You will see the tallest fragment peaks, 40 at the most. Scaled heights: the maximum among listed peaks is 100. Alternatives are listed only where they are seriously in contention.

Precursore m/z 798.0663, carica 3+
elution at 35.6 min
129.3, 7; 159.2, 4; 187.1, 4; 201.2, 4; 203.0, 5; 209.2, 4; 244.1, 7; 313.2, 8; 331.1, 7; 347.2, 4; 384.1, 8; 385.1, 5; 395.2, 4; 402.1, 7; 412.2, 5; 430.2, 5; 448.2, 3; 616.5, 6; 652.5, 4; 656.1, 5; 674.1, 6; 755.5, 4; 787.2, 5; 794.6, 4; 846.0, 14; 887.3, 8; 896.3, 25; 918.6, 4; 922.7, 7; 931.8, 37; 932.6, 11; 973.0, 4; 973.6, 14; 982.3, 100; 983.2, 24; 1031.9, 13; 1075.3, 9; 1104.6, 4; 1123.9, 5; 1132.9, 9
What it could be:
  GADSVTATVEDDKGKTQQLTAEK, probability 99%
Mods: none; Chemical formula: C98H166N28O41; Matched intensity: 59%; Residues whose order the peaks leave open: G1-A2, T8-D12, K13-K15, T16-L19, A21-K23
Peak labels:
244.1,b3
313.2,b4-H2O
331.1,b4
347.2,y3
412.2,b5-H2O
448.2,y4
616.5,y11^2
755.5,y21^3
896.3,y16^2
918.6,y8
931.8,y17^2
982.3,y18^2
1031.9,y19^2
1075.3,y20^2
1132.9,y21^2

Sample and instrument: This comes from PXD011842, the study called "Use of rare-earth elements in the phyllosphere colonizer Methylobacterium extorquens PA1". Source species: Methylorubrum extorquens PA1. Sample conditions: strain: PA1; material: bacterial cells; setting: in planta (Arabidopsis thaliana phyllosphere). Cleaved with trypsin. How were the spectra acquired? On Orbitrap Fusion, using HCD. Expect fragment mass errors of up to 0.5 m/z.